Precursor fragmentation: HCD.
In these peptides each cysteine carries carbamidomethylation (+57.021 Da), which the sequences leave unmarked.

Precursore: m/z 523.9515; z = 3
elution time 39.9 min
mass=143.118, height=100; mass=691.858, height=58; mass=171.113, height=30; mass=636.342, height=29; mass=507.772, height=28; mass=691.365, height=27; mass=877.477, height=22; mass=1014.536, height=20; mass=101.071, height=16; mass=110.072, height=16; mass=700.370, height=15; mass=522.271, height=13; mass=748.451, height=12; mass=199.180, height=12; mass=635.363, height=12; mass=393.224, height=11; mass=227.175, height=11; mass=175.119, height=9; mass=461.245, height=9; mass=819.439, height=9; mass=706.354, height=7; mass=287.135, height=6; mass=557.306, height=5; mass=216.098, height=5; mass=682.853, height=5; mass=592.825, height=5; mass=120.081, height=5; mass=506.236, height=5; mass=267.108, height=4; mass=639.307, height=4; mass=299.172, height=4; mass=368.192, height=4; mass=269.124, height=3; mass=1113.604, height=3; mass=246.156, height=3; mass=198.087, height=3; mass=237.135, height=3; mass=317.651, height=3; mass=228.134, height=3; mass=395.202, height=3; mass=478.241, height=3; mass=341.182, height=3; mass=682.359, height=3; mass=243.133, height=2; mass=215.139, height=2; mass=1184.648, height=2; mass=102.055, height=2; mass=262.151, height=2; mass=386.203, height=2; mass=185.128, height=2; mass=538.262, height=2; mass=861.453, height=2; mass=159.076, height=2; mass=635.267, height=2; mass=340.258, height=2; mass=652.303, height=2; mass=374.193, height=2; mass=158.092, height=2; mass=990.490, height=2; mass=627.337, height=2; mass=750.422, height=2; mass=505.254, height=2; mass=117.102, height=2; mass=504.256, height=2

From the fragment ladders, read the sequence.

The 3+ precursor ion, m/z 523.9515, has neutral mass 1568.833 Da.

Beginning at water plus a proton (19.018), read the y ions from the C-terminus:
y1 175.119: +156.101 = R
y2 246.156: +71.037 = A
y3 393.224: +147.068 = F
y4 522.271: +129.047 = E
y? 877.477: +355.206 = residues left unassigned
y? 1014.536: +137.059 = H
y? 1113.604: +99.068 = V
y? 1184.648: +71.044 = A
End of the y ladder to MH+: 385.19 = residues left unassigned

b series | from N-terminus | start H+ (1.007):
b2 171.113: +170.106 = a gap that fits A + V, or G + L/I (order open)
b3 299.172: +128.059 = Q
b4 386.203: +87.031 = S

So far the sequence reads (170.106 Da)QSAVH(355.206 Da)EFAR, with masses in place of the unread parts.

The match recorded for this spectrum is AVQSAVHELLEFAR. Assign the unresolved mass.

The gap of 170.106 is AV, calculated 170.106.
The gap of 355.206 is ELL, calculated 355.211.
Its calculated mass is 1568.831 Da, and the precursor gives 1568.833.

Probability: 99%
Peak identities: 101.071 = Imm-Q, 102.055 = Imm-E, 110.072 = Imm-H, 120.081 = Imm-F, 143.118 = a2+, 158.092 = y1-NH3+, 159.076 = int SA, 171.113 = b2+, 175.119 = y1+, 198.087 = int QS-H2O, 199.180 = int LL-CO, 215.139 = int EL-CO, 216.098 = int QS, 227.175 = int LL, 228.134 = int VQ, 237.135 = int VH, 243.133 = int EL, 246.156 = y2+, 267.108 = int HE, 269.124 = int QSA-H2O, 287.135 = int QSA, 299.172 = b3+, 368.192 = b4-H2O+, 386.203 = b4+, 393.224 = y3+, 395.202 = int SAVH, 504.256 = y4-H2O+, 507.772 = y8++, 522.271 = y4+, 557.306 = y9++, 592.825 = y10++, 627.337 = y11-H2O++, 636.342 = y11++, 691.365 = y12-H2O++, 691.858 = y12-NH3++, 700.370 = y12++, 877.477 = y7+, 1014.536 = y8+, 1113.604 = y9+, 1184.648 = y10+